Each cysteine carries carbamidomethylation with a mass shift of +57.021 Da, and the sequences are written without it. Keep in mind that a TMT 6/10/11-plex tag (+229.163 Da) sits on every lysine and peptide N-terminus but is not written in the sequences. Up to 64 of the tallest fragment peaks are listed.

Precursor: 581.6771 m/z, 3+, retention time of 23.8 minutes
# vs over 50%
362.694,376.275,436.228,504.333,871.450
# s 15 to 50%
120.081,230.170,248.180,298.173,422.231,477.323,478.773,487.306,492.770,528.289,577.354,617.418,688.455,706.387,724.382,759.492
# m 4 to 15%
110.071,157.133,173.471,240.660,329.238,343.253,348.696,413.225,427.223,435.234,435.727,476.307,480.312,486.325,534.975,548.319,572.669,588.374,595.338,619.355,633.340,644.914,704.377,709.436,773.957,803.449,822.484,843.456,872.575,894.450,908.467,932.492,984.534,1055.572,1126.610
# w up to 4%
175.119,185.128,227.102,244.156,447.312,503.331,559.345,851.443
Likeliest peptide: IHDEFIAAIQK
Certainty: very strong, 99%
PTMs: only the fixed ones
Chemical formula: C75[13C]8H133N17[15N]2O21
Calculated monoisotopic mass: 1742.0133 Da
Precursor error: -2.2 ppm
Matched intensity: 71%
Backbone bonds with an ion: 10 of 10
Protein match: aldehyde dehydrogenase (NAD(+)) (CTHT_0031090, G0S486)
Residues: 278-288
Species: Chaetomium thermophilum
Peak labels: 376.275 = y1; 504.333 = y2; 617.418 = y3; 688.455 = y4; 759.492 = y5; 872.575 = y6; 343.253 = b1; 480.312 = b2; 240.660 = b2++; 595.338 = b3; 298.173 = b3++; 724.382 = b4; 362.694 = b4++; 871.450 = b5; 436.228 = b5++; 984.534 = b6; 492.770 = b6++; 1055.572 = b7; 528.289 = b7++; 1126.610 = b8; 486.325 = y2-H2O; 487.306 = y2-NH3; 244.156 = y2-NH3++; 427.223 = b5-H2O++; 843.456 = a5; 157.133 = int. IA-CO; 185.128 = int. IA; 110.071 = imm. H; 120.081 = imm. F; 230.170 = cleaved tag

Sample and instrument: This sample is of Thermochaetoides thermophila origin. Conditions of this sample: strain: CGMCC 3.17990; material: mycelium; medium: CCM medium; time: 3 days growth; temperature: 30, 50 and 55 °C mixed in one TMT set; fraction: 8. The digesting enzyme was trypsin. Spectra were acquired by HCD fragmentation; the instrument was Q Exactive Plus.